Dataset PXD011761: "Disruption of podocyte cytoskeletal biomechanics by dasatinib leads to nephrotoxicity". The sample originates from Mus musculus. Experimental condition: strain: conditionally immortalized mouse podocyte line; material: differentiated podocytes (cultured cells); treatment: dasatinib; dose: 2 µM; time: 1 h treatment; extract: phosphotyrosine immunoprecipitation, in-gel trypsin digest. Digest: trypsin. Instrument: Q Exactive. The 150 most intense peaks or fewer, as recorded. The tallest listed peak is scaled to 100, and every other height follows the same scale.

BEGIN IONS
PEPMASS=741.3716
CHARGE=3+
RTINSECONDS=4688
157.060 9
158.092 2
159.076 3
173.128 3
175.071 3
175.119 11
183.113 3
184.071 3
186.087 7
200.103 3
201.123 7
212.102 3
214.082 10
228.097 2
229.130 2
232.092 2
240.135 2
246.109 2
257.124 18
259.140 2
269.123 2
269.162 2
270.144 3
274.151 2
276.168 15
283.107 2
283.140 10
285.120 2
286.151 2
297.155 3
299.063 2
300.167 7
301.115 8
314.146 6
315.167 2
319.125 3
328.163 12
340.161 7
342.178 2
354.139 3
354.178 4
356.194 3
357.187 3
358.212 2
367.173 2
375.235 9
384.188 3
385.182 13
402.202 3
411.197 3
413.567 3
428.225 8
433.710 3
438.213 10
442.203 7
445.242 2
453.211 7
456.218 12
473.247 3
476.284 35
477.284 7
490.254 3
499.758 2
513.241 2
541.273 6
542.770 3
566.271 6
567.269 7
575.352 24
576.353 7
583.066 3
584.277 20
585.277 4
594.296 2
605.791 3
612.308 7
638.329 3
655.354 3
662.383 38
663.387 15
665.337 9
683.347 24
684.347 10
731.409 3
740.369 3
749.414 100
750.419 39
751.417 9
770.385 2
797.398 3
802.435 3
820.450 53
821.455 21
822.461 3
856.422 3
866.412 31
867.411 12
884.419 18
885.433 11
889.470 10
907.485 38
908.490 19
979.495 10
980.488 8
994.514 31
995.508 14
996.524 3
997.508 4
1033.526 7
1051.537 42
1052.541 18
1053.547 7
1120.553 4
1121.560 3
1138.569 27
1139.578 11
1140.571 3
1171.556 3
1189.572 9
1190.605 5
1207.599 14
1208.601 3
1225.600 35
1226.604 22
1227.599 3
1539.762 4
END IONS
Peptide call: AAGGAGAQVGGSISSGSSASSVTVTR
Certainty: 99%
Calculated monoisotopic mass: 2221.0935 Da
Peak assignments: 749.414 (y7), 820.450 (y8), 1051.537 (y11), 750.419 (y7 iso1), 662.383 (y6), 907.485 (y9), 476.284 (y4), 1225.600 (y13), 994.514 (y10), 866.412 (b12-H2O), 1138.569 (y12), 575.352 (y5), 683.347 (b9), 1226.604 (y13 iso1), 821.455 (y8 iso1), 584.277 (b8), 908.490 (y9 iso1), 1052.541 (y11 iso1), 257.124 (b4), 884.419 (b12), 276.168 (y2), 663.387 (y6 iso1), 1207.599 (y13-H2O), 385.182 (b6), 867.411 (b12-H2O iso1), 328.163 (b5), 456.218 (b7), 175.119 (y1), 1139.578 (y12 iso1), 979.495 (b13-H2O), 889.470 (y9-H2O), 438.213 (b7-H2O), 214.082 (internal-SSG-H2O), 684.347 (b9 iso1), 665.337 (b9-H2O), 157.060 (internal-SS-H2O), 751.417 (y7 iso2), 375.235 (y3), 428.225 (a7), 1033.526 (y11-H2O), 201.123 (internal-SI), 1053.547 (y11 iso2), 477.284 (y4 iso1), 186.087 (internal-AGG), 576.353 (y5 iso1), 300.167 (a5), 566.271 (b8-H2O), 1120.553 (y12-H2O), 1539.762 (y17), 585.277 (b8 iso1), 997.508 (b13), 797.398 (b11), 357.187 (a6), 1208.601 (y13-H2O iso1), 175.071 (internal-SS), 200.103 (b3), 1227.599 (y13 iso2), 159.076 (internal-SA), 319.125 (internal-SSGS), 1121.560 (y12-H2O iso1), 173.128 (internal-SI-CO), 183.113 (internal-SI-H2O), 822.461 (y8 iso2), 356.194 (internal-GAQV), 655.354 (a9), 731.409 (y7-H2O), 802.435 (y8-H2O), 856.422 (a12), 770.385 (y17^2), 232.092 (internal-SSG), 158.092 (y1-NH3), 259.140 (y2-NH3), 315.167 (internal-GGSI), 367.173 (b6-H2O), 342.178 (internal-QVGG), 229.130 (a4), 445.242 (y9-H2O^2), 358.212 (y3-NH3), 228.097 (internal-SSA-H2O), 246.109 (internal-SSA)